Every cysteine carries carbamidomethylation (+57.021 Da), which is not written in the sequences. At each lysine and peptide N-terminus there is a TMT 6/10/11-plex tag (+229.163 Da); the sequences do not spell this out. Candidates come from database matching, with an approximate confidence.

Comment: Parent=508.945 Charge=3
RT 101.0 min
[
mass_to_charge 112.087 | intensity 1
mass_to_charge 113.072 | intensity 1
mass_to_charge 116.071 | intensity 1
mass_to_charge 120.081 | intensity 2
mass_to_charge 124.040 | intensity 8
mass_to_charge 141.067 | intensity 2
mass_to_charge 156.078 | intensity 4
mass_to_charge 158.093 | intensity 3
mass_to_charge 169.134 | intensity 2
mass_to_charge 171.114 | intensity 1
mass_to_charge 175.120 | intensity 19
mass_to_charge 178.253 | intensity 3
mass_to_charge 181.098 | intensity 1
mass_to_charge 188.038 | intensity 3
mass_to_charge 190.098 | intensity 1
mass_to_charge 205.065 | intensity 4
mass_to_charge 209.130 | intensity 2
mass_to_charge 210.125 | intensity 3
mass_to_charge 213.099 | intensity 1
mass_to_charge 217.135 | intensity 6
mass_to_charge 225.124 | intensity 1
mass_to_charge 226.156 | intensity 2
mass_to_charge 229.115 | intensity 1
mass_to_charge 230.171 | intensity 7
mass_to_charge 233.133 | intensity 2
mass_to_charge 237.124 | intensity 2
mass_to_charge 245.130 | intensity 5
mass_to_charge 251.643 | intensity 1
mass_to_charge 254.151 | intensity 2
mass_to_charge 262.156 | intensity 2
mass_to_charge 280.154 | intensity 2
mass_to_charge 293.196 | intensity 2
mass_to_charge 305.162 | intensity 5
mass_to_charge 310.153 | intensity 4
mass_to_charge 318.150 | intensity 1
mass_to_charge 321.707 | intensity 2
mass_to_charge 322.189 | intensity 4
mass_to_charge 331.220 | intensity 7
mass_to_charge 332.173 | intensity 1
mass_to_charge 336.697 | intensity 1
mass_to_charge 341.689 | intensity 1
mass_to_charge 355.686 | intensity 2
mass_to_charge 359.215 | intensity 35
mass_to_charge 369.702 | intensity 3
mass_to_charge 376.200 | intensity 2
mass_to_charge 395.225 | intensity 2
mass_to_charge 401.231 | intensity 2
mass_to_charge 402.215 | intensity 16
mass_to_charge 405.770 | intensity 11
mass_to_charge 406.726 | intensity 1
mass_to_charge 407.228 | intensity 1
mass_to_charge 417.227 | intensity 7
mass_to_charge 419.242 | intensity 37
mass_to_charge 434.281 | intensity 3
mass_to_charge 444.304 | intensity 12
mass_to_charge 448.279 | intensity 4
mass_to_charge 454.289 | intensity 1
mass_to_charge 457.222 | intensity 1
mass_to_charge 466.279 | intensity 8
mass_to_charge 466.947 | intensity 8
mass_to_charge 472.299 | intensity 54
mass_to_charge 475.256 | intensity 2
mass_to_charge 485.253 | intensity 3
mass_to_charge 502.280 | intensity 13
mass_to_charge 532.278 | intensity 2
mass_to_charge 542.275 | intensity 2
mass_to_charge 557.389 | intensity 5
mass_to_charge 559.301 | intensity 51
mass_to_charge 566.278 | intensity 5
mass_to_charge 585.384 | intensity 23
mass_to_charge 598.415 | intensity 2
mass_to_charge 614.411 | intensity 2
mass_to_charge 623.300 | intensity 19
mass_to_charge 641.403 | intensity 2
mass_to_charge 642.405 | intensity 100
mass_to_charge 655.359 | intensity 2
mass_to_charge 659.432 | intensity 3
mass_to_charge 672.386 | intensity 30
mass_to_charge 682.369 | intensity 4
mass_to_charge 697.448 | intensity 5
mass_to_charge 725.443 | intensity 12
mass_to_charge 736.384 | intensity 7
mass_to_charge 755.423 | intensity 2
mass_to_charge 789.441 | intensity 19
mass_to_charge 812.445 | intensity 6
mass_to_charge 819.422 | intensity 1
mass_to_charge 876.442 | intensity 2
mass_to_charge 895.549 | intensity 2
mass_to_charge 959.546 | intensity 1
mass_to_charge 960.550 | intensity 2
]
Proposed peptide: ELLGM[+15.9949]LGM[+15.9949]PFR
Match confidence: almost certain
PTMs: oxidation on M5 and oxidation on M8; Molecular formula: C65[13C]4H114N15[15N]O18S2; Matched intensity: 78%; Source protein: Large ribosomal subunit protein uL5 (rplE, B8G1X8); Taxon: Desulfitobacterium hafniense; Precursor neutral mass: 1523.813 Da
Identified fragments:
112.087	R-NH3 immonium
120.081	F immonium
158.093	y1-NH3
171.114	internal LG
175.120	y1
205.065	internal GM[+15.9949]
210.125	y3^2
217.135	internal PF-CO
230.171	cleaved tag
245.130	internal PF
305.162	y2-NH3
318.150	internal LGM[+15.9949]
322.189	y2
331.220	a1
359.215	b1
401.231	y3-H2O
402.215	y3-NH3
419.242	y3
444.304	a2
454.289	b2-H2O
472.299	b2
502.280	y4-CH4SO
557.389	a3
559.301	y5-CH4SO
566.278	y4
585.384	b3
614.411	a4
623.300	y5
642.405	b4
672.386	y6-CH4SO
725.443	b5-CH4SO
736.384	y6
789.441	b5
819.422	y7-CH4SO
876.442	y8-CH4SO
895.549	b7-CH4SO
959.546	b7

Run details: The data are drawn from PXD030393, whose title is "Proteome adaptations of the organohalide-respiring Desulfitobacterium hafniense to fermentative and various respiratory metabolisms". Species sampled: Desulfitobacterium hafniense DCB-2. The digest was prepared with trypsin. Fragmentation: HCD; instrument: Orbitrap Fusion Lumos.